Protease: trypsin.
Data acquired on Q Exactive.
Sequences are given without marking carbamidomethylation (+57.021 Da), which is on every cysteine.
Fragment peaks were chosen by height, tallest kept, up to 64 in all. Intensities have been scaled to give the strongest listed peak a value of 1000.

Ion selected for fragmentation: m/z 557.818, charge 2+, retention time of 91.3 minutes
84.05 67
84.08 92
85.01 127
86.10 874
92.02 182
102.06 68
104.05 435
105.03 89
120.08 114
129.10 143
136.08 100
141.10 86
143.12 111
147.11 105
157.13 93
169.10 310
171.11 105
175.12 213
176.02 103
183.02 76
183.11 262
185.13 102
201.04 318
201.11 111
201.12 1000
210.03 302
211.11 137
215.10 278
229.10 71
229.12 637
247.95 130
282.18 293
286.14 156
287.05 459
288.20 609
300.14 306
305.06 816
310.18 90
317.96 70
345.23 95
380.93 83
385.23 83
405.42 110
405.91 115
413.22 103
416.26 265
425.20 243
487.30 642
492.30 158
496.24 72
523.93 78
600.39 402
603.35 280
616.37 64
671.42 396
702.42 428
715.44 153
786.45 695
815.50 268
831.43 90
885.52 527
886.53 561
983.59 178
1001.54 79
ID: MPAIVTVDLR
Confidence: near certain
Modifications: none; Elemental formula: C49H87N13O14S; Matched intensity: 31%; Order not shown by the fragments: T6-D8
Interpreted peaks: 175.12 -> y1 +R; 288.20 -> y2 +L; 603.35 -> y5 +TVD; 702.42 -> y6 +V; 815.50 -> y7 +I; 886.53 -> y8 +A; 983.59 -> y9 +P; 492.30 -> y9 2+; 229.10 -> b2 +MP; 300.14 -> b3 +A; 413.22 -> b4 +I; 201.11 -> a2; 385.23 -> a4; 282.18 -> internal PAI; 86.10 -> immonium L/I; 104.05 -> immonium M
Probable co-eluting peptide: EVVDALAAAVR [z=2] - 229.12 -> b2; 345.23 -> y3; 416.26 -> y4; 487.30 -> y5; 600.39 -> y6; 671.42 -> y7; 786.45 -> y8; 885.52 -> y9